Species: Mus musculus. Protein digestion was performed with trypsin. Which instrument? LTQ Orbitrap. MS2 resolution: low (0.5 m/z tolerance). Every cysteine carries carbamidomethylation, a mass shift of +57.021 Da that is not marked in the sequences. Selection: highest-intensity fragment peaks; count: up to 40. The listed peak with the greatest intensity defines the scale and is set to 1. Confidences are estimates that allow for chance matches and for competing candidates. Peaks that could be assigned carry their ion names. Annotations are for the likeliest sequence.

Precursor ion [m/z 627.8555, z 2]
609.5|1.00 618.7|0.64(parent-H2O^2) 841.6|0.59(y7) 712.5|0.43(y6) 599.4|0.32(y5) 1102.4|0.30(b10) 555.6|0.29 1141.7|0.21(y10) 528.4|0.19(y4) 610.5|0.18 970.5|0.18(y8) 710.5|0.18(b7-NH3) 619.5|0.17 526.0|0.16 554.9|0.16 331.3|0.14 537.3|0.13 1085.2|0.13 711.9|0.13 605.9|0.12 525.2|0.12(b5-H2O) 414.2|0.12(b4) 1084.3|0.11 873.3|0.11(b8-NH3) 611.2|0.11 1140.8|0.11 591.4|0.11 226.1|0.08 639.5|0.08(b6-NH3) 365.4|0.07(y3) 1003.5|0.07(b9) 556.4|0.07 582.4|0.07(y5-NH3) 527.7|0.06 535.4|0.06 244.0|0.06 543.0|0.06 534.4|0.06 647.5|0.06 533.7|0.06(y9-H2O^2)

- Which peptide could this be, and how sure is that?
  1. IGNEEIAYLVK[Label:13C(6)] - 99%